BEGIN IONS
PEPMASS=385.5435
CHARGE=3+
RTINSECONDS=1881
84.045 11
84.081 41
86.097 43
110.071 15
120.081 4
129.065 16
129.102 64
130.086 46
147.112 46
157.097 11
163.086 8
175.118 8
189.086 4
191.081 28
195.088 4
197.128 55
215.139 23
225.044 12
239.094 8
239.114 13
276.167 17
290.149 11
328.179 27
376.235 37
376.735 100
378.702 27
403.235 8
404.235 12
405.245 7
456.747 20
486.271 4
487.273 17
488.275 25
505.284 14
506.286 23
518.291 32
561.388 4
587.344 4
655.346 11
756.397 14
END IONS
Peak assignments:
175.118,y1
276.167,y2
518.291,y4
655.346,y5
328.179,y5²⁺
756.397,y6
378.702,y6²⁺
456.747,y8²⁺
215.139,a2
84.045,imm. E-H2O
86.097,imm. L/I
110.071,imm. H
Putative peptide: EIGVTHLETR
Confidence in the match: secure, 99%
Precursor mass error: -0.4 ppm
Explained intensity: 28%
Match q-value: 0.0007
Order not shown by the fragments: E1-I2, G3-V4, L7-E8

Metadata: The sample derives from Xenopus laevis. Protein digestion was performed with trypsin. The measurements were made on Q Exactive Plus.